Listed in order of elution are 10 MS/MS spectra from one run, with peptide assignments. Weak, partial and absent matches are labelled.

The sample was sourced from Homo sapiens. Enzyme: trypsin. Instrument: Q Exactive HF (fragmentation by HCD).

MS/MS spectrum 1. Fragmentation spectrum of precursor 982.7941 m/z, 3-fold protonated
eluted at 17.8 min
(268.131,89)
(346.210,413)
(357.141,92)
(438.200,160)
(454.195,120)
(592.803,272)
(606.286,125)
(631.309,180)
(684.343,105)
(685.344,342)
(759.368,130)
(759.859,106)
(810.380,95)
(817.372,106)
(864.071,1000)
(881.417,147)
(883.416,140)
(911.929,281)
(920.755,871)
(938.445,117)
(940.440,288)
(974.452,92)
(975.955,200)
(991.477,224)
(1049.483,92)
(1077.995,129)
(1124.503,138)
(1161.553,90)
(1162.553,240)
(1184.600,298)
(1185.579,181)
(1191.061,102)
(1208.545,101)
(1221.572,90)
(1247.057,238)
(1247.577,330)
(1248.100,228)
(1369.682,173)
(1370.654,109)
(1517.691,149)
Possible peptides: unknown

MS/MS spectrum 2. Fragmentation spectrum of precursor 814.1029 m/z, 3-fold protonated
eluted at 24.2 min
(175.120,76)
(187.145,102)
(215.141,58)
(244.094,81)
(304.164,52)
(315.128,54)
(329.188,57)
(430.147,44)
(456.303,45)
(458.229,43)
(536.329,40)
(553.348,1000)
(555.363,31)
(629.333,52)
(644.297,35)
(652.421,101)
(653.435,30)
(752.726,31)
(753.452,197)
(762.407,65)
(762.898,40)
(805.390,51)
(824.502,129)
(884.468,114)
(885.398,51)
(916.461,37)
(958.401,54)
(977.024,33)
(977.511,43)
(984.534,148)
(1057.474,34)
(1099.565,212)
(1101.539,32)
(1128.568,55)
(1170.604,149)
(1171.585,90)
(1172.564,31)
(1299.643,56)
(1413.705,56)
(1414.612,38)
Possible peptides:
1. ALSSEGKPYVTK(+14.02)EELYQNLTR 20%
2. ALSSEGKPYVTKE(+14.02)ELYQNLTR 5%
3. ALSSEGKPYVTKEE(+14.02)LYQNLTR 5%
The fragments leave the site open.
Annotation for the leading candidate:
(175.120,76) [y1+]
(187.145,102) [unknown]
(215.141,58) [unknown]
(244.094,81) [unknown]
(304.164,52) [unknown]
(315.128,54) [unknown]
(329.188,57) [unknown]
(430.147,44) [unknown]
(456.303,45) [unknown]
(458.229,43) [b9-H2O++]
(536.329,40) [unknown]
(553.348,1000) [unknown]
(555.363,31) [unknown]
(629.333,52) [b12-H2O++]
(644.297,35) [unknown]
(652.421,101) [unknown]
(653.435,30) [unknown]
(752.726,31) [y19+++]
(753.452,197) [unknown]
(762.407,65) [unknown]
(762.898,40) [unknown]
(805.390,51) [unknown]
(824.502,129) [unknown]
(884.468,114) [y14++]
(885.398,51) [unknown]
(916.461,37) [unknown]
(958.401,54) [unknown]
(977.024,33) [y16++]
(977.511,43) [unknown]
(984.534,148) [unknown]
(1057.474,34) [unknown]
(1099.565,212) [unknown]
(1101.539,32) [unknown]
(1128.568,55) [y19++]
(1170.604,149) [unknown]
(1171.585,90) [unknown]
(1172.564,31) [unknown]
(1299.643,56) [unknown]
(1413.705,56) [unknown]
(1414.612,38) [unknown]

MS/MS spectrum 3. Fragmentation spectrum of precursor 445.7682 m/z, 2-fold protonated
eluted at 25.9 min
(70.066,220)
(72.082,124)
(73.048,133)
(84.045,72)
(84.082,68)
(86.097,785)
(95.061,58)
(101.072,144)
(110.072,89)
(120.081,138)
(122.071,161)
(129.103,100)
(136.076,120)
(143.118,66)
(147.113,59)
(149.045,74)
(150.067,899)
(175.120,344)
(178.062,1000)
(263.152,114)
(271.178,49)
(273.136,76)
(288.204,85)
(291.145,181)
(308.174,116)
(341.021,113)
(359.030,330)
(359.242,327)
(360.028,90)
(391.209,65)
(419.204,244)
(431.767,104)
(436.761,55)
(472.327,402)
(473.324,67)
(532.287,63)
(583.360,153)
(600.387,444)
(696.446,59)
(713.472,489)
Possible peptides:
1. (+27.99)-SRFLALR 85%
Modified residues: formylation on the N-terminus | Calculated monoisotopic mass: 889.5134 Da | Residues whose order the peaks leave open: S1-F3
Annotation:
(70.066,220) [unknown]
(72.082,124) [unknown]
(73.048,133) [unknown]
(84.045,72) [unknown]
(84.082,68) [unknown]
(86.097,785) [imm(L/I)]
(95.061,58) [unknown]
(101.072,144) [unknown]
(110.072,89) [unknown]
(120.081,138) [imm(F)]
(122.071,161) [unknown]
(129.103,100) [unknown]
(136.076,120) [unknown]
(143.118,66) [unknown]
(147.113,59) [unknown]
(149.045,74) [unknown]
(150.067,899) [unknown]
(175.120,344) [y1+]
(178.062,1000) [unknown]
(263.152,114) [unknown]
(271.178,49) [y2-NH3+]
(273.136,76) [unknown]
(288.204,85) [y2+]
(291.145,181) [unknown]
(308.174,116) [unknown]
(341.021,113) [unknown]
(359.030,330) [unknown]
(359.242,327) [y3+]
(360.028,90) [unknown]
(391.209,65) [a3+]
(419.204,244) [b3+]
(431.767,104) [unknown]
(436.761,55) [parent-H2O++]
(472.327,402) [y4+]
(473.324,67) [unknown]
(532.287,63) [b4+]
(583.360,153) [unknown]
(600.387,444) [unknown]
(696.446,59) [unknown]
(713.472,489) [unknown]

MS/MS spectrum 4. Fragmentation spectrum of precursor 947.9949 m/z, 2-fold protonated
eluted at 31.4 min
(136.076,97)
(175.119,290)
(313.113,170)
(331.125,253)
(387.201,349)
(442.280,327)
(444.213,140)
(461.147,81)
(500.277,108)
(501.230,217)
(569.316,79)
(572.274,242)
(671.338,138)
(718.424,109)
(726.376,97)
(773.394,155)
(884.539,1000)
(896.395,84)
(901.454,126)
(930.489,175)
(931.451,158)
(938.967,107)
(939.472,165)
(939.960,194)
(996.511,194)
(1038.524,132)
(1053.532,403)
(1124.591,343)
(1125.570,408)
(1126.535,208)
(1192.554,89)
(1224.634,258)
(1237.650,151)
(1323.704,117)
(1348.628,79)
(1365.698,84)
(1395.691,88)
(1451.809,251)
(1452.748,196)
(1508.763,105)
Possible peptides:
1. (+27.99)-SSQIGAVVSHQSSVIPDR 85%
Modified residues: formylation on the N-terminus | Calculated monoisotopic mass: 1893.9545 Da | Taxon: Homo sapiens | Residues whose order the peaks leave open: S1-Q3, H10-V14, P16-D17
Annotation:
(136.076,97) [unknown]
(175.119,290) [y1+]
(313.113,170) [b3-H2O+]
(331.125,253) [b3+]
(387.201,349) [y3+]
(442.280,327) [unknown]
(444.213,140) [b4+]
(461.147,81) [unknown]
(500.277,108) [y4+]
(501.230,217) [b5+]
(569.316,79) [unknown]
(572.274,242) [b6+]
(671.338,138) [b7+]
(718.424,109) [unknown]
(726.376,97) [y14++]
(773.394,155) [unknown]
(884.539,1000) [unknown]
(896.395,84) [unknown]
(901.454,126) [unknown]
(930.489,175) [unknown]
(931.451,158) [unknown]
(938.967,107) [parent-H2O++]
(939.472,165) [parent-NH3++]
(939.960,194) [unknown]
(996.511,194) [unknown]
(1038.524,132) [y9+]
(1053.532,403) [unknown]
(1124.591,343) [unknown]
(1125.570,408) [y10+]
(1126.535,208) [unknown]
(1192.554,89) [b12-NH3+]
(1224.634,258) [y11+]
(1237.650,151) [unknown]
(1323.704,117) [y12+]
(1348.628,79) [unknown]
(1365.698,84) [unknown]
(1395.691,88) [b14+]
(1451.809,251) [unknown]
(1452.748,196) [unknown]
(1508.763,105) [b15+]

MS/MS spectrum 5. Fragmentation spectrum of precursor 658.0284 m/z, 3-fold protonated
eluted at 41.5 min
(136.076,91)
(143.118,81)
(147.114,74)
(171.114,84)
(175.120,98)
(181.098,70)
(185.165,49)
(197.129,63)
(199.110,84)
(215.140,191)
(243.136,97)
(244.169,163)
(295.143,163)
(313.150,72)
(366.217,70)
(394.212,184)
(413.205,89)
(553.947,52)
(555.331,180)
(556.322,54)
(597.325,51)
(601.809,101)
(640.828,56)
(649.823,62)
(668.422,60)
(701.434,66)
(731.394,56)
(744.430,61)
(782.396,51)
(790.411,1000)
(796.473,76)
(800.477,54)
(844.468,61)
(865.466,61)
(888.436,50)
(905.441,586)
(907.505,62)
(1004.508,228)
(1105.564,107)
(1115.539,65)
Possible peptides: none found

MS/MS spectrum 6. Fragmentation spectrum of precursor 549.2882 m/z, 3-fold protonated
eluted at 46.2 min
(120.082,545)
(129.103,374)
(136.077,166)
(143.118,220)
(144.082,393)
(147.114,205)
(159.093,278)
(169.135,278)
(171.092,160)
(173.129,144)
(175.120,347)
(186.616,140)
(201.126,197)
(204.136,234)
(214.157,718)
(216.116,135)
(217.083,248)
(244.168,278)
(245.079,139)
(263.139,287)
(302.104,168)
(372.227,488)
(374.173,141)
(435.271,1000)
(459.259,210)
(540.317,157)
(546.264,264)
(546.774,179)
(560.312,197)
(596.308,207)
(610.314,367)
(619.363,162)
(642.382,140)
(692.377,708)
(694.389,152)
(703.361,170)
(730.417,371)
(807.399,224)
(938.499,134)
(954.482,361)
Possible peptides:
1. (+57.02)-AIVDVHFDPTTAFR 30%
Annotation:
(120.082,545) [imm(F)]
(129.103,374) [unknown]
(136.077,166) [unknown]
(143.118,220) [unknown]
(144.082,393) [unknown]
(147.114,205) [unknown]
(159.093,278) [unknown]
(169.135,278) [unknown]
(171.092,160) [unknown]
(173.129,144) [unknown]
(175.120,347) [y1+]
(186.616,140) [unknown]
(201.126,197) [unknown]
(204.136,234) [unknown]
(214.157,718) [a2+]
(216.116,135) [unknown]
(217.083,248) [unknown]
(244.168,278) [unknown]
(245.079,139) [unknown]
(263.139,287) [unknown]
(302.104,168) [unknown]
(372.227,488) [unknown]
(374.173,141) [unknown]
(435.271,1000) [unknown]
(459.259,210) [unknown]
(540.317,157) [unknown]
(546.264,264) [y9++]
(546.774,179) [unknown]
(560.312,197) [unknown]
(596.308,207) [unknown]
(610.314,367) [unknown]
(619.363,162) [unknown]
(642.382,140) [unknown]
(692.377,708) [b6+]
(694.389,152) [unknown]
(703.361,170) [unknown]
(730.417,371) [unknown]
(807.399,224) [y7+]
(938.499,134) [unknown]
(954.482,361) [b8+]

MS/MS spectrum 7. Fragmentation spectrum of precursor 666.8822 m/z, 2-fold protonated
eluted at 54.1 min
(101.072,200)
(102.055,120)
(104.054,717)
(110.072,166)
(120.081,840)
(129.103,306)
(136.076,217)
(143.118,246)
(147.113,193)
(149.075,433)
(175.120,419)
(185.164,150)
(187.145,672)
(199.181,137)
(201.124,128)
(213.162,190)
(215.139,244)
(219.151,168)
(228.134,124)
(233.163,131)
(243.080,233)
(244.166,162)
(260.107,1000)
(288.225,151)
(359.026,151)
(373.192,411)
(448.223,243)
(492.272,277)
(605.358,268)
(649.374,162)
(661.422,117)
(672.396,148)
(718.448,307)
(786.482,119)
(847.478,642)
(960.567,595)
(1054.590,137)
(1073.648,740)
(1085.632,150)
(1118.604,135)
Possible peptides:
1. MQLLEIITTE(+14.02)K 85%
Modified residues: methylation on E10 | Calculated monoisotopic mass: 1331.7370 Da | Taxon: Homo sapiens | Residues whose order the peaks leave open: M1-Q2, T8-E10
Annotation:
(101.072,200) [imm(Q)]
(102.055,120) [imm(E)]
(104.054,717) [imm(M)]
(110.072,166) [unknown]
(120.081,840) [unknown]
(129.103,306) [y1-H2O+]
(136.076,217) [unknown]
(143.118,246) [unknown]
(147.113,193) [y1+]
(149.075,433) [unknown]
(175.120,419) [unknown]
(185.164,150) [unknown]
(187.145,672) [IT-CO internal]
(199.181,137) [unknown]
(201.124,128) [unknown]
(213.162,190) [unknown]
(215.139,244) [IT internal]
(219.151,168) [unknown]
(228.134,124) [unknown]
(233.163,131) [unknown]
(243.080,233) [b2-NH3+]
(244.166,162) [unknown]
(260.107,1000) [b2+]
(288.225,151) [unknown]
(359.026,151) [unknown]
(373.192,411) [b3+]
(448.223,243) [unknown]
(492.272,277) [y4+]
(605.358,268) [y5+]
(649.374,162) [unknown]
(661.422,117) [unknown]
(672.396,148) [unknown]
(718.448,307) [y6+]
(786.482,119) [unknown]
(847.478,642) [y7+]
(960.567,595) [y8+]
(1054.590,137) [unknown]
(1073.648,740) [y9+]
(1085.632,150) [unknown]
(1118.604,135) [unknown]

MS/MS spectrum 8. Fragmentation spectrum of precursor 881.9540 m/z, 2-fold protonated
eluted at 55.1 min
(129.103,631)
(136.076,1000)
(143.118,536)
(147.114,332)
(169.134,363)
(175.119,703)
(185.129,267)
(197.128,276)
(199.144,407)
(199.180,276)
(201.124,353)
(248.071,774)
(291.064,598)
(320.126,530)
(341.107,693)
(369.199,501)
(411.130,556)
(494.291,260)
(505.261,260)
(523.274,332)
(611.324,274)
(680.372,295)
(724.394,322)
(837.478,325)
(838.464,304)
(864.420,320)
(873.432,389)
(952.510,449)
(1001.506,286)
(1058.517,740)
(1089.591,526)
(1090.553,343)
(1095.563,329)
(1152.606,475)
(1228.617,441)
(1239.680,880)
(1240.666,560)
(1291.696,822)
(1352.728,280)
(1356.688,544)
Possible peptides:
1. SC(+57.02)YLSSLDLLLEH(+57.02)R 75%
Annotation:
(129.103,631) [unknown]
(136.076,1000) [imm(Y)]
(143.118,536) [unknown]
(147.114,332) [unknown]
(169.134,363) [unknown]
(175.119,703) [y1+]
(185.129,267) [unknown]
(197.128,276) [unknown]
(199.144,407) [unknown]
(199.180,276) [unknown]
(201.124,353) [unknown]
(248.071,774) [b2+]
(291.064,598) [unknown]
(320.126,530) [unknown]
(341.107,693) [unknown]
(369.199,501) [y2+]
(411.130,556) [b3+]
(494.291,260) [unknown]
(505.261,260) [unknown]
(523.274,332) [unknown]
(611.324,274) [y4+]
(680.372,295) [unknown]
(724.394,322) [unknown]
(837.478,325) [y6+]
(838.464,304) [unknown]
(864.420,320) [unknown]
(873.432,389) [parent-NH3++]
(952.510,449) [y7+]
(1001.506,286) [unknown]
(1058.517,740) [unknown]
(1089.591,526) [unknown]
(1090.553,343) [unknown]
(1095.563,329) [unknown]
(1152.606,475) [unknown]
(1228.617,441) [unknown]
(1239.680,880) [y10+]
(1240.666,560) [unknown]
(1291.696,822) [unknown]
(1352.728,280) [y11+]
(1356.688,544) [unknown]

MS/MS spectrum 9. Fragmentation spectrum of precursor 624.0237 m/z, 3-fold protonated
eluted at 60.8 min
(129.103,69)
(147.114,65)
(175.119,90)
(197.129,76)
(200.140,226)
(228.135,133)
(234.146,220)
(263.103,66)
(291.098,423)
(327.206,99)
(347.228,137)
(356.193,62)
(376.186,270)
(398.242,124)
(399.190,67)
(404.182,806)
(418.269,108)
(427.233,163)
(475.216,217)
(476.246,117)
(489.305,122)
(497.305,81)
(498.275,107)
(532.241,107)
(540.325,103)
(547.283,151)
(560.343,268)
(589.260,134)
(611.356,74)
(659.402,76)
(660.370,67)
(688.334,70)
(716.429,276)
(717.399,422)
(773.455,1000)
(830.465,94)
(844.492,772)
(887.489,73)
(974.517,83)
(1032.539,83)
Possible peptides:
1. (+57.02)-GLVAVITGGASGLGLATAER 70%
Annotation:
(129.103,69) [unknown]
(147.114,65) [unknown]
(175.119,90) [y1+]
(197.129,76) [unknown]
(200.140,226) [a2+]
(228.135,133) [b2+]
(234.146,220) [unknown]
(263.103,66) [unknown]
(291.098,423) [unknown]
(327.206,99) [b3+]
(347.228,137) [unknown]
(356.193,62) [unknown]
(376.186,270) [unknown]
(398.242,124) [b4+]
(399.190,67) [unknown]
(404.182,806) [unknown]
(418.269,108) [unknown]
(427.233,163) [unknown]
(475.216,217) [unknown]
(476.246,117) [y4+]
(489.305,122) [unknown]
(497.305,81) [b5+]
(498.275,107) [unknown]
(532.241,107) [unknown]
(540.325,103) [unknown]
(547.283,151) [y5+]
(560.343,268) [unknown]
(589.260,134) [unknown]
(611.356,74) [unknown]
(659.402,76) [unknown]
(660.370,67) [y6+]
(688.334,70) [unknown]
(716.429,276) [unknown]
(717.399,422) [y7+]
(773.455,1000) [unknown]
(830.465,94) [y8+]
(844.492,772) [unknown]
(887.489,73) [y9+]
(974.517,83) [y10+]
(1032.539,83) [unknown]

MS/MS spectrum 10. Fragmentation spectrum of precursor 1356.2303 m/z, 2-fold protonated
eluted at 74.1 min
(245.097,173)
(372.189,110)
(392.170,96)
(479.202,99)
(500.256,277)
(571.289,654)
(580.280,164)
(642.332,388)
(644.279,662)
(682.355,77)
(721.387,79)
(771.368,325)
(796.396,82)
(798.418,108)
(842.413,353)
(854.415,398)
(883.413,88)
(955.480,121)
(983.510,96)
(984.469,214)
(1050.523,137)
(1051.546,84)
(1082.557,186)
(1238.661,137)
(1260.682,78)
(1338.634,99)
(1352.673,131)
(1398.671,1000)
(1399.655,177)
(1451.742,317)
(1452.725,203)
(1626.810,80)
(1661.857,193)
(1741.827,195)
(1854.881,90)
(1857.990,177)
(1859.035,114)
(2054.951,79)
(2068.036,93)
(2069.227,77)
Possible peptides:
1. YAHLVDVGQVGVNVPIPVPLPM(+15.99)FSF 70%
2. YAHLVDVGQVGVNVPIPVPLP(+15.99)MFSF 15%
The fragments leave the site open.
Taxon: Homo sapiens
Annotation for the leading candidate:
(245.097,173) [unknown]
(372.189,110) [unknown]
(392.170,96) [unknown]
(479.202,99) [unknown]
(500.256,277) [unknown]
(571.289,654) [unknown]
(580.280,164) [y5-CH4SO+]
(642.332,388) [unknown]
(644.279,662) [y5+]
(682.355,77) [unknown]
(721.387,79) [unknown]
(771.368,325) [unknown]
(796.396,82) [unknown]
(798.418,108) [b7+]
(842.413,353) [unknown]
(854.415,398) [y7+]
(883.413,88) [unknown]
(955.480,121) [unknown]
(983.510,96) [b9+]
(984.469,214) [unknown]
(1050.523,137) [y9+]
(1051.546,84) [unknown]
(1082.557,186) [b10+]
(1238.661,137) [b12+]
(1260.682,78) [y11+]
(1338.634,99) [unknown]
(1352.673,131) [b13+]
(1398.671,1000) [unknown]
(1399.655,177) [unknown]
(1451.742,317) [b14+]
(1452.725,203) [unknown]
(1626.810,80) [unknown]
(1661.857,193) [unknown]
(1741.827,195) [unknown]
(1854.881,90) [unknown]
(1857.990,177) [b18+]
(1859.035,114) [unknown]
(2054.951,79) [unknown]
(2068.036,93) [unknown]
(2069.227,77) [unknown]